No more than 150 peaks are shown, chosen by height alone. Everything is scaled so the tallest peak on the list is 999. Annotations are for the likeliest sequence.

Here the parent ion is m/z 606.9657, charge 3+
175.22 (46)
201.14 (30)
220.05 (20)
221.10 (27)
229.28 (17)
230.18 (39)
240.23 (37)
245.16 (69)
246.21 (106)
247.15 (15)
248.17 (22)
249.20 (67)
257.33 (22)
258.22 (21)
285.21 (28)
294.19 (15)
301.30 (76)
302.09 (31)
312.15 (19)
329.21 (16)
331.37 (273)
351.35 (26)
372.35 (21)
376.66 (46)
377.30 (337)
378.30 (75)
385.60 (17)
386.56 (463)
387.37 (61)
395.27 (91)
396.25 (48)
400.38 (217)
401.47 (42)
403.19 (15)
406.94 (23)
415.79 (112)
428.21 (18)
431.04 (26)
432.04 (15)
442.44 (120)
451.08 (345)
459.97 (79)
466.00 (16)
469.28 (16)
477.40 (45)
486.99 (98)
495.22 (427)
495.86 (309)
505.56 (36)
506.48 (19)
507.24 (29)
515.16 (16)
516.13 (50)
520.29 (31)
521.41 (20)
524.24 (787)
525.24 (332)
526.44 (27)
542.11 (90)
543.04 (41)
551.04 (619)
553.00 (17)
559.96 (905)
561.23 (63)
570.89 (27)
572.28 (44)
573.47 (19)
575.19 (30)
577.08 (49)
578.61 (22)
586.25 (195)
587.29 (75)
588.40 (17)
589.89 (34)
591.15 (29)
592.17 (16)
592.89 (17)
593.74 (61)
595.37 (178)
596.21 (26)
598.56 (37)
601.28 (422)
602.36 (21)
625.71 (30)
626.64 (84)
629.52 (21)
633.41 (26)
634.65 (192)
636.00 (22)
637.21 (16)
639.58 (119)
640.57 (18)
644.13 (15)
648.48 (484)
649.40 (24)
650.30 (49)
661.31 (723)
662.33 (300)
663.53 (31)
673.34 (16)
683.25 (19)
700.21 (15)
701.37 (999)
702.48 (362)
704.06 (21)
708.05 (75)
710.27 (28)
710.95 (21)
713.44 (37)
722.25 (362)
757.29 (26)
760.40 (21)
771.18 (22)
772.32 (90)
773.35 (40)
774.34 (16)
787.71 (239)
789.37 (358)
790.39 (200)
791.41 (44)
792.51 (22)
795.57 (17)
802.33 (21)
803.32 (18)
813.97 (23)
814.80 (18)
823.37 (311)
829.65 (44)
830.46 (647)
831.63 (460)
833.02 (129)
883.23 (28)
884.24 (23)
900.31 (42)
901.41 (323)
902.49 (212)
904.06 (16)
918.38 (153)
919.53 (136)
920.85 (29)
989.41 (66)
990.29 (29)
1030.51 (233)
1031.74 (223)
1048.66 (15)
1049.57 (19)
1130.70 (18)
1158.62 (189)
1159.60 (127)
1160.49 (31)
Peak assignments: 246.21 [y2 +AR], 377.30 [y3 +M], 524.24 [y4 +F], 661.31 [y5 +H], 331.37 [y5++], 789.37 [y6 +Q], 395.27 [y6++], 918.38 [y7 +E], 989.41 [y8 +A], 495.22 [y8++], 559.96 [y9++ +E], 710.27 [y11++ +WD], 400.38 [b2 +[TMT6plex]-AV], 586.25 [b3 +W], 701.37 [b4 +D], 830.46 [b5 +E], 415.79 [b5++], 901.41 [b6 +A], 451.08 [b6++], 1030.51 [b7 +E], 1158.62 [b8 +Q], 648.48 [b9++ +H], 722.25 [b10++ +F], 787.71 [b11++ +M], 823.37 [b12++ +A], 772.32 [y6-NH3], 442.44 [b6-H2O++], 639.58 [b9-H2O++], 601.28 [prec-H2O+++], 378.30 [y3 13C], 401.47 [b2 13C], 525.24 [y4 13C], 587.29 [b3 13C], 662.33 [y5 13C], 702.48 [b4 13C], 773.35 [y6-NH3 13C], 790.39 [y6 13C], 902.49 [b6 13C], 990.29 [y8 13C], 1159.60 [b8 13C]
Suggested sequence: [TMT6plex]-AVWDEAEQHFMAR [99%]
Modified residues: a TMT 6/10/11-plex tag on the N-terminus
Chemical formula: C78[13C]4H120N21[15N]O23S
Backbone bonds with an ion: 11 of 12
Species: Paratrimastix pyriformis
Measured neutral mass: 1817.875 Da

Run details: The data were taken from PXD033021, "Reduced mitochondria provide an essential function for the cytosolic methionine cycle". This one is from Paratrimastix pyriformis. Digestion: trypsin. Which instrument and fragmentation? Orbitrap Fusion and CID. The fragment scans are low resolution (about ±0.5 m/z).